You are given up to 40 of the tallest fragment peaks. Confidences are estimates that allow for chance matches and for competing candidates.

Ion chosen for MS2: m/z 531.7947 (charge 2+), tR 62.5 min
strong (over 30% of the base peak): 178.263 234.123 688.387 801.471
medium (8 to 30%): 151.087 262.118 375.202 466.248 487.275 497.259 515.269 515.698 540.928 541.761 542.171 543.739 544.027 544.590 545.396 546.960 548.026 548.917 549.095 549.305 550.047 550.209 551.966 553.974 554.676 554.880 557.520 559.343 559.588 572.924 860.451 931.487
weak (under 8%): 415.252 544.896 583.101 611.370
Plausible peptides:
- NFIEKVEAL | 0.99
PTMs: none
Molecular formula: C49H79N11O15
Monoisotopic mass: 1061.5757 Da
Mass error: -0.8 ppm
Matched intensity: 47%
Protein's organism: Homo sapiens
Neutral mass: 1061.575 Da
Order not fixed by the main ion series: N1-F2, K5-E7
Assigned peaks: 559.343 = y5, 688.387 = y6, 801.471 = y7, 262.118 = b2, 375.202 = b3, 860.451 = b7, 931.487 = b8, 466.248 = b8 2+, 234.123 = a2

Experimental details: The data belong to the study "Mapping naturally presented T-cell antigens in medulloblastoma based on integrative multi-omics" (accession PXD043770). The sample is from Homo sapiens. Conditions of this sample: material: brain tumor tissue; clinical group: medulloblastoma; extract: HLA class I immunoprecipitation (W6/32). Protease treatment was omitted before the peptides were measured. The spectra come from Orbitrap Fusion Lumos, and fragmentation was by CID.